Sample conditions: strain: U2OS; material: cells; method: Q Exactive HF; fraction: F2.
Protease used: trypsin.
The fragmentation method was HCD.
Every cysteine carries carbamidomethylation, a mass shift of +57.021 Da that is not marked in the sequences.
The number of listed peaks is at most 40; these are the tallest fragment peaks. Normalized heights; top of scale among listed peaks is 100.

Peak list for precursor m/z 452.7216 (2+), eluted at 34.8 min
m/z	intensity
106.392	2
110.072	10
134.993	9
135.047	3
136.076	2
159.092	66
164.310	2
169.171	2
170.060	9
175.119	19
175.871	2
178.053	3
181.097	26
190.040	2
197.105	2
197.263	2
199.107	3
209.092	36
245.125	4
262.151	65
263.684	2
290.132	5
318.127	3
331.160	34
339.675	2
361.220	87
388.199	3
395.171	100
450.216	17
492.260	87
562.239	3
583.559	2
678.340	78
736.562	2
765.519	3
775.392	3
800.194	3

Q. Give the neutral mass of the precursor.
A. The m/z less the proton mass (1.00728), all multiplied by 2, is 903.429 Da.

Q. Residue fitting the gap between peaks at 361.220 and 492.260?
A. They sit 131.040 apart, and that matches methionine (M) (residue mass 131.040).

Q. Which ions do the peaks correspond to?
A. [(159.09, "imm(W)"), (175.12, "y1+"), (199.11, "a2+"), (209.09, "b2-H2O+"), (245.13, "y2-NH3+"), (262.15, "y2+"), (290.13, "internal WM-CO"), (318.13, "internal WM"), (331.16, "y5-NH3++"), (339.68, "y5++"), (361.22, "y3+"), (388.20, "y6++"), (395.17, "b3-H2O+"), (492.26, "y4+"), (678.34, "y5+"), (775.39, "y6+")]

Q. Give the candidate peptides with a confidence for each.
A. EPWMVSR (0.99)

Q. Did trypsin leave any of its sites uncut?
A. None were missed.